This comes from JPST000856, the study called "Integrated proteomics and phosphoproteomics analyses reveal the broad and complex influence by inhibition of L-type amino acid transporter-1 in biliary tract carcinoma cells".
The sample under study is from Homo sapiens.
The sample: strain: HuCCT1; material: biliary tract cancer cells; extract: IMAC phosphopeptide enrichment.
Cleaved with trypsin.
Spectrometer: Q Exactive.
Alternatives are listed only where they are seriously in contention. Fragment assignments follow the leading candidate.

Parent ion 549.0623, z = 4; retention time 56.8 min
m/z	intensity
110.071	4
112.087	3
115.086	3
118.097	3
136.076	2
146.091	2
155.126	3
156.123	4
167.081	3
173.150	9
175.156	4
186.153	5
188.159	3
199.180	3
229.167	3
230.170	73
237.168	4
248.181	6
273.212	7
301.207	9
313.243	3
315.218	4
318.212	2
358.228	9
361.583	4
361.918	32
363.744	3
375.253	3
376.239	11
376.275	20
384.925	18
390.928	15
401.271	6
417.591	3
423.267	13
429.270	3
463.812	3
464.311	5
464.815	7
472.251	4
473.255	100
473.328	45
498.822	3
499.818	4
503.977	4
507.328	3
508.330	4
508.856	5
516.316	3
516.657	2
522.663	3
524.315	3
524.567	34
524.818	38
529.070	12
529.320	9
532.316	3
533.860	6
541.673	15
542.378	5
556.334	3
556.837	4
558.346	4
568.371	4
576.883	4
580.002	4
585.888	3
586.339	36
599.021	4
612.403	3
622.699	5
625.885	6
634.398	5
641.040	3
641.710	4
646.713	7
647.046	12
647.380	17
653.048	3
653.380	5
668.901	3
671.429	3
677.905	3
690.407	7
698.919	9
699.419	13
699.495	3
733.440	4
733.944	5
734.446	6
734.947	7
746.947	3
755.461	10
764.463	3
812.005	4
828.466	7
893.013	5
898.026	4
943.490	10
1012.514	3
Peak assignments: 376.28 is y1 +K[TMT6plex] | 473.33 is y2 +P | 237.17 is y2^2 | 315.22 is y3^2 +R | 542.38 is y5^2 +PK[TMT6plex] | 361.92 is y5^3 | 301.21 is b1 +[TMT6plex]-A | 358.23 is b2 +G | 473.26 is b3 +D | 586.34 is b4 +L | 699.42 is b5 +L | 828.47 is b6 +E | 943.49 is b7 +D | 612.40 is y3-17 | 533.86 is y5-17^2 | 576.88 is y6-98^2 | 634.40 is y7-98^2 | 698.92 is y8-98^2 | 755.46 is y9-98^2 | 812.01 is y10-98^2 | 898.03 is y12-98^2 | 1012.51 is b8-98 | 273.21 is a1 | 558.35 is a4 | 671.43 is a5 | 524.57 is precursor-98^4 | 112.09 is imm. R-17 | 230.17 is tag ion | 524.82 is precursor-98^4 M+1
Ranked matches:
  [TMT6plex]-AGDLLEDS[Phospho]PK[TMT6plex]RPK[TMT6plex] (99%)
Modifications: a TMT 6/10/11-plex tag on the N-terminus, phosphorylation on S8, a TMT 6/10/11-plex tag on K10 and a TMT 6/10/11-plex tag on K13
Chemical formula: C85[13C]12H165N21[15N]3O30P
Calculated monoisotopic mass: 2192.2175 Da
Mass error: +1.2 ppm
Intensity explained: 58%
Bonds covered: 11 of 12
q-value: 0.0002
Species: Homo sapiens
Measured neutral mass: 2192.220 Da
Order not shown by the fragments: P9-K10